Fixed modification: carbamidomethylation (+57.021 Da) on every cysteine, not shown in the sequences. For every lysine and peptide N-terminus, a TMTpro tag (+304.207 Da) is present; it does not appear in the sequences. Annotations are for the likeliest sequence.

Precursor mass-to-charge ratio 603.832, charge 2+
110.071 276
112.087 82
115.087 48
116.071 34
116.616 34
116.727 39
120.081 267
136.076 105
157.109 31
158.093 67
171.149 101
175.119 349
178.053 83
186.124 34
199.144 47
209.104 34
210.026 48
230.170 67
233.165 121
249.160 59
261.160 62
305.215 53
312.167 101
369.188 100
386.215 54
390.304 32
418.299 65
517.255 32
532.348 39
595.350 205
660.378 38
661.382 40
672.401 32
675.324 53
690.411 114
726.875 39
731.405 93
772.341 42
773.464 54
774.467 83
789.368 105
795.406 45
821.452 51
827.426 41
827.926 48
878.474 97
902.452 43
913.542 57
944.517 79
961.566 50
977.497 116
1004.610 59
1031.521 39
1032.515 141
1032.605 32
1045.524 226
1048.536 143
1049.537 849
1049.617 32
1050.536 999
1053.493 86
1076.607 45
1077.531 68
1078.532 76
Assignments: 175.119 (y1 +R) | 386.215 (y4 +GPG) | 517.255 (y5 +M) | 675.324 (y7 +AS) | 789.368 (y8 +N) | 418.299 (b1 +L) | 690.411 (b4 +NAS) | 821.452 (b5 +M) | 878.474 (b6 +G) | 157.109 (y1-H2O) | 158.093 (y1-NH3) | 312.167 (y3-NH3) | 369.188 (y4-NH3) | 772.341 (y8-NH3) | 672.401 (b4-H2O) | 390.304 (a1) | 112.087 (immonium R-NH3) | 305.215 (whole tag)
Match: LNASMGPGR
Match confidence: 0.99
PTMs: only the fixed ones | Formula: C44[13C]7H88N14[15N]2O15S | Theoretical neutral mass: 1205.6511 Da | Cleavages seen: 6 of 8 | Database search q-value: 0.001 | Measured neutral mass: 1205.649 Da | Residues the ladder does not order: A3-S4, P7-G8

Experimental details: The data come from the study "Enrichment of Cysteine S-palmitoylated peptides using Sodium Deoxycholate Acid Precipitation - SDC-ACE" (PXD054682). The study's record names Acyrthosiphon pisum and Mus musculus. Conditions of this sample: material: tissue membrane protein fraction (pooled TMT mix of six tissues); tmt channels: kidney, heart, brain, liver, brown adipose tissue, white adipose tissue (2 replicates each), tissue mixture; extract: SDC-ACE enriched de-palmitoylated peptides; method: TMTpro labelling, high pH RP fractionation, Orbitrap Exploris 480, HCD; fraction: high pH fraction 04. The proteins underwent trypsin digestion. These are HCD spectra.